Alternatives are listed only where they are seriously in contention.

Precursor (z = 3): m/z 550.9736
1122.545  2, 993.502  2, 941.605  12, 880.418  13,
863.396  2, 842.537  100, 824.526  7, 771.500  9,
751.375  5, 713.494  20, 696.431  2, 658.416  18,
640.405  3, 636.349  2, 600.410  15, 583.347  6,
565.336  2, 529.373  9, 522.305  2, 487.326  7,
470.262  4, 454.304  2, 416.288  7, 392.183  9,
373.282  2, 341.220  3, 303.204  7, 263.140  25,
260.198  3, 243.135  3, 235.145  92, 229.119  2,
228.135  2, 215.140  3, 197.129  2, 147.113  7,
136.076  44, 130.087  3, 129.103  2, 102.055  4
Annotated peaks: [(658.416, "y6"), (880.418, "b8"), (529.373, "y5"), (771.500, "y7"), (303.204, "y3"), (147.113, "y1"), (416.288, "y4"), (751.375, "b7"), (102.055, "imm(E)"), (640.405, "y6-H2O"), (130.087, "y1-NH3"), (129.103, "y1-H2O"), (1122.545, "b10"), (993.502, "b9"), (863.396, "b8-NH3"), (522.305, "b5"), (636.349, "b6")]
Interpretation: GTLHLNDELEILGVK (99%)
Molecular formula: C73H123N19O24 | Calculated mass: 1649.8988 Da | Intensity explained: 21% | Order not fixed by the main ion series: G1-L5, G13-V14

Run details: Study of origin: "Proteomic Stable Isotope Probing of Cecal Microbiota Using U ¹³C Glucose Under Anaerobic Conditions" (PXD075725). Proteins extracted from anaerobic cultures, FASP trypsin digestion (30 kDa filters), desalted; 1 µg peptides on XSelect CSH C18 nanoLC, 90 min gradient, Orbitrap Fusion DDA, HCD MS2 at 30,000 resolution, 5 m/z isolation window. Sample conditions: organism: mouse cecal microbiota; treatment: 100% U-13C glucose labelling; medium: deoxygenated M9 medium with 0.3 g/L sodium thioglycolate; setting: anaerobic incubation. Proteolytic enzyme: trypsin. Spectra were recorded on Orbitrap Fusion Lumos using HCD fragmentation.